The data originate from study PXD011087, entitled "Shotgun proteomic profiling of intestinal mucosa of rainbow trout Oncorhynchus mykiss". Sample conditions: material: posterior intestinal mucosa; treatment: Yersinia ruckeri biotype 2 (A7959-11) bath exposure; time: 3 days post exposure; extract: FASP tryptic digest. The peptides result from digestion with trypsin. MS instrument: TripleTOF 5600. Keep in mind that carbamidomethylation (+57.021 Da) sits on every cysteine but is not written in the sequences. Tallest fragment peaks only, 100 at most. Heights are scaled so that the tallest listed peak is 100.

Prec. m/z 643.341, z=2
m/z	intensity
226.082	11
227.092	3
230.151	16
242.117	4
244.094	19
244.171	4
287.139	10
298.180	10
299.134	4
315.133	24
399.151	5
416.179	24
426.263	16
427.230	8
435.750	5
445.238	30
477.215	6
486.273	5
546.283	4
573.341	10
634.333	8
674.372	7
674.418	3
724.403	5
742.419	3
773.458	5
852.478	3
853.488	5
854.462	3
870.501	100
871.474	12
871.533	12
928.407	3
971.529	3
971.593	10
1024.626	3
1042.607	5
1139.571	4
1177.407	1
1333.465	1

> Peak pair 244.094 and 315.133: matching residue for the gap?
Measured gap 71.039 versus residue mass 71.037: a match to alanine (A).

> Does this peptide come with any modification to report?
Yes, list acetylation on the N-terminus.

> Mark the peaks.
y4 at 445.24 | y5 at 573.34 | y6 at 674.37 | y7 at 773.46 | y8 at 870.50 | y8^2 at 435.75 | y9^2 at 486.27 | y10 at 1042.61 | b2 at 244.09 | b3 at 315.13 | b4 at 416.18 | b11 at 1139.57 | y4-H2O at 427.23 | y8-H2O at 852.48 | y8-NH3 at 853.49 | b2-H2O at 226.08 | b4-NH3 at 399.15 | a3 at 287.14 | parent-H2O^2 at 634.33 | int. TK at 230.15 | int. TPV at 298.18 | int. PSN at 299.13

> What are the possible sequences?
[+42.0106]-SNATPVTKPSNK
ID confidence: 99%

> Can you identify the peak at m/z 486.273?
m/z 486.273 corresponds to y9^2, i.e. the last 9 residues (TPVTKPSNK), charge 2+.